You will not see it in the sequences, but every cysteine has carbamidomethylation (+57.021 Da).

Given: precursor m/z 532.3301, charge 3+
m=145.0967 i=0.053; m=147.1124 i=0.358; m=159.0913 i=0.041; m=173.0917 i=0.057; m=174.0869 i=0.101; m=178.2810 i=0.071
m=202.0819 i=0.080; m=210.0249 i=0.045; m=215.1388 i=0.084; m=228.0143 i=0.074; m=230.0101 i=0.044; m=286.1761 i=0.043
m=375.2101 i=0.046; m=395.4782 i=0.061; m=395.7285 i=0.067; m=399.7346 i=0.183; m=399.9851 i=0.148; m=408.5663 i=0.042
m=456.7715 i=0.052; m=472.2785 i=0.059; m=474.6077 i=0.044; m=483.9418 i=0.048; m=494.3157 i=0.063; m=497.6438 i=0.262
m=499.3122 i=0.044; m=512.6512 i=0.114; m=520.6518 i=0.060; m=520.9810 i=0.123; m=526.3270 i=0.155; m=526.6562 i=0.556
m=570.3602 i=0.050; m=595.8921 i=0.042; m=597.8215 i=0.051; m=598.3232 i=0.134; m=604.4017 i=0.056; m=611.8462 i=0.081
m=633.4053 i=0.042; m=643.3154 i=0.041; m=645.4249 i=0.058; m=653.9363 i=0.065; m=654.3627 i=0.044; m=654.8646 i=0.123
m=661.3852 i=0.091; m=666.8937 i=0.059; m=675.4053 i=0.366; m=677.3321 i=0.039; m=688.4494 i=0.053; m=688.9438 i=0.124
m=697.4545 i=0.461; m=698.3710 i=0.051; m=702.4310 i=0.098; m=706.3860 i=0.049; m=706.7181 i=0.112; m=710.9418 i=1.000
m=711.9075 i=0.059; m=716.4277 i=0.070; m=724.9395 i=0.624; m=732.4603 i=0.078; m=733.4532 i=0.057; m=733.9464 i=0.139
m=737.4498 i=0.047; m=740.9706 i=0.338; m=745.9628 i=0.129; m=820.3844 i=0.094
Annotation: 147.1124: y(1) +K | 570.3602: y(6) | 604.4017: y(11)++ | 653.9363: y(12)++ +V | 697.4545: y(13)++ +S | 740.9706: y(14)++ +S | 494.3157: y(14)+++ | 202.0819: b(2) +NS | 456.7715: b(8)++ | 675.4053: b(13)++ | 724.9395: b(14)++ +V | 286.1761: y(3)-NH3 | 595.8921: y(11)-NH3++ | 645.4249: y(12)-NH3++ | 688.4494: y(13)-H2O++ | 688.9438: y(13)-NH3++ | 732.4603: y(14)-NH3++ | 666.8937: b(13)-NH3++ | 716.4277: b(14)-NH3++ | 174.0869: a(2) | 526.3270: precursor-H2O+++ | 526.6562: precursor-NH3+++
Proposed peptides:
- NSSVIVRRIPIGGVK 99%
PTMs: none; Molecular formula: C70H127N23O19; Precursor mass error: +0.4 ppm; Explained intensity: 48%; Backbone bonds with an ion: 8 of 14; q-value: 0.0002; Precursor neutral mass: 1593.968 Da; Residues the ladder does not order: I5-R8, P10-G13

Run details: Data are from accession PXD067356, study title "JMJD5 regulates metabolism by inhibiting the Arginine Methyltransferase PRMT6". Species in the dataset: Homo sapiens and Mus musculus. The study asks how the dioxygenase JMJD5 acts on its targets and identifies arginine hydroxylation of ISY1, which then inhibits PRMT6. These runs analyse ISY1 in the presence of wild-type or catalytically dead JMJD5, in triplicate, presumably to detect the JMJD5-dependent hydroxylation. Recorded for this sample: genotype: JMJD5 wild type. Protein cleavage by trypsin. The instrument in this experiment was Orbitrap Fusion Lumos; ions were fragmented by HCD.